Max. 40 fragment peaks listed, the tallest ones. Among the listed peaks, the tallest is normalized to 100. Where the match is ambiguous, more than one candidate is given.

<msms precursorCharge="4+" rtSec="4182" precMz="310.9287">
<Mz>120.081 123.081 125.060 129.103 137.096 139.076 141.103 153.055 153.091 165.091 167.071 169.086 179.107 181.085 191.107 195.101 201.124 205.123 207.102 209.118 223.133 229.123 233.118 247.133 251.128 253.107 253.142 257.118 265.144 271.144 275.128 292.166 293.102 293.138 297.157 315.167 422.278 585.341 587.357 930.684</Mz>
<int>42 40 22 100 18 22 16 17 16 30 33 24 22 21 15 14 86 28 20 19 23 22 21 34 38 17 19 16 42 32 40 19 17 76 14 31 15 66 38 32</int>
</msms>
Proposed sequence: KEGLDIYKKF
Posterior probability: 0.90
Modifications: none
Formula: C59H93N13O16
Calculated mass: 1239.6863 Da
Explained intensity: 14%
Bond coverage: 3 of 9
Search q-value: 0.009
Protein match: Phosphatidylinositol-binding clathrin assembly protein (PICALM, Q13492)
Protein positions: 231-240
Organism: Homo sapiens
Neutral mass: 1239.686 Da
Order not shown by the fragments: K1-G3, L4-I6, K8-F10
Interpreted peaks: 422.278 = y3, 585.341 = y4, 315.167 = b3, 297.157 = b3-H2O, 120.081 = F immonium

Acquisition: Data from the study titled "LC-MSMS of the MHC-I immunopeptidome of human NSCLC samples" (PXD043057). Sample organism: Homo sapiens. Conditions of this sample: material: lung tumor tissue; clinical group: non-small cell lung carcinoma; extract: MHC class I immunoprecipitation (W6/32), eluted peptides. A protease was not used on the sample before the peptides were measured. Spectrometer: orbitrap.